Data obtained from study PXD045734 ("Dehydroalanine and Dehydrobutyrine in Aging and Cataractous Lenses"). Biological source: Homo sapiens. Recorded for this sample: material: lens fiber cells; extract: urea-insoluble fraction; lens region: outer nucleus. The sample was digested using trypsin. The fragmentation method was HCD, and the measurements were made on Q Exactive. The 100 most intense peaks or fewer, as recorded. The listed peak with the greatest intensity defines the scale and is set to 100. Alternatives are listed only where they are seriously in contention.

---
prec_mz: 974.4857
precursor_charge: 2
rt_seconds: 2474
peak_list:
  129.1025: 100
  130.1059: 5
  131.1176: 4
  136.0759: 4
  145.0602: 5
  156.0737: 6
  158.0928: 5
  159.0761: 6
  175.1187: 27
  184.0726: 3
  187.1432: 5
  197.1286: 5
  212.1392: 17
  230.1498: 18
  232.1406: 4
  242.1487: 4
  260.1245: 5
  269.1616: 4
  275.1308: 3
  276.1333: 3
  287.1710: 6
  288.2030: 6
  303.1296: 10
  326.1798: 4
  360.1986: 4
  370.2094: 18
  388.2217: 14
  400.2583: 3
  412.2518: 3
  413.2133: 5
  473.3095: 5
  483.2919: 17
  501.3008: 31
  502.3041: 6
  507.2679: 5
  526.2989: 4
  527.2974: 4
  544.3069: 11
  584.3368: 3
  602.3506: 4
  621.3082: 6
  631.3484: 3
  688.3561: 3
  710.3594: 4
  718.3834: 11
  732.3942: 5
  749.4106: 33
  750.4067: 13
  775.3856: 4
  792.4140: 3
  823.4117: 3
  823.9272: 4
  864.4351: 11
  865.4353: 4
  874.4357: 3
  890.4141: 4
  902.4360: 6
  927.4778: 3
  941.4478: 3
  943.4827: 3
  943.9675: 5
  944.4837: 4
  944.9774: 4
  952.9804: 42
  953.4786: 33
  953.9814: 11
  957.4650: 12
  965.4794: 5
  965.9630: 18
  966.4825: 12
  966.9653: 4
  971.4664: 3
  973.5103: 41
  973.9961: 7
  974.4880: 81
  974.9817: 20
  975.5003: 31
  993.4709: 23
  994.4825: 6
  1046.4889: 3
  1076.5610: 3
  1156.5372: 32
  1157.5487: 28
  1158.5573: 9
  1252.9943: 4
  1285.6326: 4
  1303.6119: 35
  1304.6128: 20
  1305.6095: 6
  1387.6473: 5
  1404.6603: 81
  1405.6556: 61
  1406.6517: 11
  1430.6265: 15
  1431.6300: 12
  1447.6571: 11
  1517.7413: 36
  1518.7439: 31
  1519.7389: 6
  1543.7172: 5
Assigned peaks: 175.1187: y1 +R, 232.1406: y2 +G, 360.1986: y3 +Q, 507.2679: y4 +F, 621.3082: y5 +N, 749.4106: y6 +K, 864.4351: y7 +D, 993.4709: y8 +E, 1156.5372: y9 +Y, 1303.6119: y10 +F, 1404.6603: y11 +T, 1517.7413: y12 +I, 823.4117: y13^2+ +K, 145.0602: b1 +(carb)-T, 303.1296: b3 +GT, 544.3069: b5 +KI, 792.4140: b7 +TF, 158.0928: y1-NH3, 1387.6473: y11-NH3, 184.0726: b2-H2O, 413.2133: b4-H2O, 526.2989: b5-H2O, 775.3856: b7-NH3, 275.1308: a3, 965.4794: precursor-H2O^2+, 965.9630: precursor-NH3^2+, 159.0761: int. GT, 212.1392: int. TK-H2O, 230.1498: int. TK, 269.1616: int. GTK-H2O, 276.1333: int. FQ, 287.1710: int. GTK, 400.2583: int. GTKI, 136.0759: immonium Y, 865.4353: y7 isotope, 994.4825: y8 isotope, 1157.5487: y9 isotope, 1158.5573: y9 2nd isotope, 1304.6128: y10 isotope, 1305.6095: y10 2nd isotope, 1405.6556: y11 isotope, 1406.6517: y11 2nd isotope, 1518.7439: y12 isotope, 1519.7389: y12 2nd isotope
Ranked matches:
1. (carb)-TGTKITFYEDKNFQGR | 0.85
Chemical formula: C86H130N24O28
Calculated mass: 1946.9486 Da
Precursor mass error: +4.2 ppm
Explained intensity: 48%
Bond coverage: 14 of 15
Species: Homo sapiens
Measured neutral mass: 1946.957 Da